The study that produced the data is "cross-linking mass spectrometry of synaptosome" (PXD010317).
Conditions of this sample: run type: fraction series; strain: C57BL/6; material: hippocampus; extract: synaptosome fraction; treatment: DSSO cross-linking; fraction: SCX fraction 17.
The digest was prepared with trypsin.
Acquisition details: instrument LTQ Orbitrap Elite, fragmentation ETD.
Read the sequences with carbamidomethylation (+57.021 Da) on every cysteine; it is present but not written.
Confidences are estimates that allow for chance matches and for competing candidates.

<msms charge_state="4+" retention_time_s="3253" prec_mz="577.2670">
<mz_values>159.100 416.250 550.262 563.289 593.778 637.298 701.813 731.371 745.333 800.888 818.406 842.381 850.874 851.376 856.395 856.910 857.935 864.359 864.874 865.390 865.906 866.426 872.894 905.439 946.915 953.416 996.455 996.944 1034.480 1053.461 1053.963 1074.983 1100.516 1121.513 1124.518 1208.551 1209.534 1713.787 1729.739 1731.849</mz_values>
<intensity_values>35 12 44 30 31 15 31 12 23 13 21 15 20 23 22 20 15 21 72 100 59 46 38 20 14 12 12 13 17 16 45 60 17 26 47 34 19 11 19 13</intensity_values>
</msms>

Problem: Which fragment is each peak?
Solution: 159.100 -> z1 | 416.250 -> c4 | 550.262 -> z10²⁺ | 563.289 -> c5 | 593.778 -> z11²⁺ | 637.298 -> z12²⁺ | 701.813 -> z13²⁺ | 731.371 -> c7 | 745.333 -> z14²⁺ | 818.406 -> c8 | 872.894 -> z17²⁺ | 905.439 -> c9 | 953.416 -> c19²⁺ | 996.944 -> c20²⁺ | 1034.480 -> c10 | 1053.461 -> z20²⁺ | 1074.983 -> c21²⁺ | 1121.513 -> c11 | 1208.551 -> c12

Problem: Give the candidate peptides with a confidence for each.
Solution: AIDVM[Oxidation]APSSESSAPSHSMSSRR
Probability correct: 0.99
Other possibilities: none close

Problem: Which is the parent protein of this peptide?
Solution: Isoform 2 of Disks large-associated protein 4 (Dlgap4, B1AZP2-2), residues 688 to 709.

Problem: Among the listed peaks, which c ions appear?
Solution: c4, c5, c7, c8, c9, c10, c11, c12, c19, c20 and c21.

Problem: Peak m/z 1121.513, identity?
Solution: Ion: c11. m/z: 1121.513. Corresponds to the first 11 residues (AIDVMAPSSES), charge 1+.